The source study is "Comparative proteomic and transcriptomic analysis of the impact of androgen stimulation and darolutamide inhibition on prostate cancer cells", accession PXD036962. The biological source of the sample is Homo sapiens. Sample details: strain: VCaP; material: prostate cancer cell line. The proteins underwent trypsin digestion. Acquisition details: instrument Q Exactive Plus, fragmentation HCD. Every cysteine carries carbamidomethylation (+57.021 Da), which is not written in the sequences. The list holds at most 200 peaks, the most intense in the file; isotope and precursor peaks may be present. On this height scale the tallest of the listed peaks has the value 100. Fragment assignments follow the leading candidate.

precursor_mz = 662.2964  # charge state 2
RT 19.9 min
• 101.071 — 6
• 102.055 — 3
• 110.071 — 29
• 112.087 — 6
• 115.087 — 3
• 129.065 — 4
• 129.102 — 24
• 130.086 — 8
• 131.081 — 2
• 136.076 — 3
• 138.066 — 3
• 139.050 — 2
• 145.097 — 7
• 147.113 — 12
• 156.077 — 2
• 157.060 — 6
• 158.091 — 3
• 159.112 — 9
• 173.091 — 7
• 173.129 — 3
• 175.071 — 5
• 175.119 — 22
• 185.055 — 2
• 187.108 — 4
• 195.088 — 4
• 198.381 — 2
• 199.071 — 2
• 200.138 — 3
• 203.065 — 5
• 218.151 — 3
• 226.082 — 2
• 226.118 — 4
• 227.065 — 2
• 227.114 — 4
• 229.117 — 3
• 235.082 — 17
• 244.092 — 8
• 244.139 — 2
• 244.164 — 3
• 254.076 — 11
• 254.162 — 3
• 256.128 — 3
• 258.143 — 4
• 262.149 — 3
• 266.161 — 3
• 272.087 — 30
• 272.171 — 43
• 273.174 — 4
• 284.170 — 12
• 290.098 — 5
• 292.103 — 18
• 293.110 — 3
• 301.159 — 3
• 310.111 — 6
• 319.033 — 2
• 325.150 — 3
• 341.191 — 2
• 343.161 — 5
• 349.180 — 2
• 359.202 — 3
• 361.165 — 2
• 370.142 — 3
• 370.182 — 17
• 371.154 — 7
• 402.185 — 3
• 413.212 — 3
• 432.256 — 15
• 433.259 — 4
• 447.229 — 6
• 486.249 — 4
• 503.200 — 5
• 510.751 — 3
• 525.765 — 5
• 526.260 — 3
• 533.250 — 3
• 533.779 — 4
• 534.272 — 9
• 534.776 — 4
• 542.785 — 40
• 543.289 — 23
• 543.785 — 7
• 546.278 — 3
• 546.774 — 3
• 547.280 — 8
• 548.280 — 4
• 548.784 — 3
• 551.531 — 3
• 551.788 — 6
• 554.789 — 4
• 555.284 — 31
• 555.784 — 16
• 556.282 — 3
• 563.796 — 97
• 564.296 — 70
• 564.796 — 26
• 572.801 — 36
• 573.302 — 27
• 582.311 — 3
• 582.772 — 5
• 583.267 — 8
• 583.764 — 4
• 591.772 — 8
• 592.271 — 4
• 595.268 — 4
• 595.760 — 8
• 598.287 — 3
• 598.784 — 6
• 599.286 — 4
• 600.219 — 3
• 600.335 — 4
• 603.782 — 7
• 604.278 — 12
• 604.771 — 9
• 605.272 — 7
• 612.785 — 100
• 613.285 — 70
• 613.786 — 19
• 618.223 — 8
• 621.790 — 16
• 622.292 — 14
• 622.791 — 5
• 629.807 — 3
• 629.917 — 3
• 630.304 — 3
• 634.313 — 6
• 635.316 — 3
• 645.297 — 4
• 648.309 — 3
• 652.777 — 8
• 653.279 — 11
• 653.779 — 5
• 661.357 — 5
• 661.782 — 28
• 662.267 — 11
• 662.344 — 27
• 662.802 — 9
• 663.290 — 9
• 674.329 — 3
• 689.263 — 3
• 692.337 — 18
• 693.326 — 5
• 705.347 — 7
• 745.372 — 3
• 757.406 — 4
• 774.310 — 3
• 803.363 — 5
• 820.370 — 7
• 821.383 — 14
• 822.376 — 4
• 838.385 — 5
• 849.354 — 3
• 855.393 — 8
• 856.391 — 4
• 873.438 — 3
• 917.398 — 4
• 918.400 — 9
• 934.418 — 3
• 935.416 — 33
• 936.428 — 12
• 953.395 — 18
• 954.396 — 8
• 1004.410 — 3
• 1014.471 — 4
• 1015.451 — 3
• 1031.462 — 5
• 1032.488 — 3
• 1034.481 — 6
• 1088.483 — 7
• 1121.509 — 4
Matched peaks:
147.113 y1
284.170 y2
447.229 y3
692.337 y6
821.383 y7
935.416 y8
1034.481 y9
1121.509 y10
604.771 y11^2
203.065 b2
290.098 b3
503.200 b5
689.263 b7
129.102 y1-H2O
130.086 y1-NH3
266.161 y2-H2O
674.329 y6-H2O
803.363 y7-H2O
402.185 y7-H2O^2
917.398 y8-H2O
918.400 y8-NH3
595.760 y11-H2O^2
185.055 b2-H2O
272.087 b3-H2O
371.154 b4-H2O
175.071 a2
653.279 prec-H2O^2
325.150 int. VNE-H2O
343.161 int. VNE
102.055 E immonium
110.071 H immonium
136.076 Y immonium
605.272 y11^2+i
653.779 prec-H2O^2+i
Peptide call: N(+0.98)SSVNEGSTYHK (confidence 0.99)
Modified residues: deamidation on N1
Formula: C54H82N16O23
Calculated mass: 1322.5739 Da
Bonds covered: 10 of 11
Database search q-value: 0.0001
Precursor neutral mass: 1322.578 Da
Stretches of unproven order: S8-T9